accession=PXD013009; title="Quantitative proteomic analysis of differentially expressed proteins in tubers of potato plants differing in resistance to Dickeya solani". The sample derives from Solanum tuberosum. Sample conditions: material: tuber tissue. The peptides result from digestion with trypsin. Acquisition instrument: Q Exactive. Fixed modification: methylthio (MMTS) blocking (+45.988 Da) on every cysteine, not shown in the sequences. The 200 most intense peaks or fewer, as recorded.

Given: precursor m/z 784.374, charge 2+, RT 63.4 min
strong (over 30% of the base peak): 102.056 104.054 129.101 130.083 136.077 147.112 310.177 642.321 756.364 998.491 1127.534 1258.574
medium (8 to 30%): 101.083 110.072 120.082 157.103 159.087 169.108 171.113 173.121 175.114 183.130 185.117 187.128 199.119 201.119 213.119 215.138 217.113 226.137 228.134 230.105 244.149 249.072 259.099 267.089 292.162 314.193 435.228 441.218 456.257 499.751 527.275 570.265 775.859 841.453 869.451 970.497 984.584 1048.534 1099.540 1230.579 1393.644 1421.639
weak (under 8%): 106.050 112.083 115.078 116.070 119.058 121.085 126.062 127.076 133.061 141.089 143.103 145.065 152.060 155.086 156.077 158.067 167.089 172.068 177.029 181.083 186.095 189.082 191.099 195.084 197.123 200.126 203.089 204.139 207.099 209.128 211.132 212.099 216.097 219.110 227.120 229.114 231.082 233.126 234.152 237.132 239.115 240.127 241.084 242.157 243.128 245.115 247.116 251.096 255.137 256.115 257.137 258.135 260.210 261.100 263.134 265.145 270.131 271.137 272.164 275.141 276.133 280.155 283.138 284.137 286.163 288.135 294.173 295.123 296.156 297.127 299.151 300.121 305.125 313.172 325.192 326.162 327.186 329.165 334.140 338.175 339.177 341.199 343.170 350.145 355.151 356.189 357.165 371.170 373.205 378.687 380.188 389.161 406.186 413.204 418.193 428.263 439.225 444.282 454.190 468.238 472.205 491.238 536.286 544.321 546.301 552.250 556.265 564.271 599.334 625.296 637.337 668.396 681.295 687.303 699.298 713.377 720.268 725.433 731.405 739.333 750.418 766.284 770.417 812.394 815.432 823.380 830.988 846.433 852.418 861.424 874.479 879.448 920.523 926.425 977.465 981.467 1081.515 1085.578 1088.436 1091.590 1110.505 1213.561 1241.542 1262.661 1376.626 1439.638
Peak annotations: imm(E) (102.056), imm(M) (104.054), y1-H2O (129.101), imm(Y) (136.077), y1 (147.112), internal-GL (171.113), internal-NL (228.134), y2 (310.177), b7²⁺ (378.687), a4 (428.263), b8²⁺ (435.228), y3 (441.218), b4 (456.257), internal-DNLE (472.205), b9-NH3²⁺ (491.238), b9²⁺ (499.751), y4-H2O (552.250), b10²⁺ (564.271), y4 (570.265), b6-NH3 (625.296), b6 (642.321), y5-H2O (681.295), y5 (699.298), b7-NH3 (739.333), b7 (756.364), prec-NH3²⁺ (775.859), y6 (812.394), a8 (841.453), b8-NH3 (852.418), b8 (869.451), y7 (926.425), a9 (970.497), b9-NH3 (981.467), b9 (998.491), a10 (1099.540), b10-NH3 (1110.505), b10 (1127.534), a11 (1230.579), y10 (1241.542), b11 (1258.574), y12-H2O (1393.644), b12 (1421.639)
Suggested sequence: RGLEADNLEEMYK (99%)
Chemical formula: C66H106N18O24S; Calculated monoisotopic mass: 1566.7348 Da; Matched intensity: 52%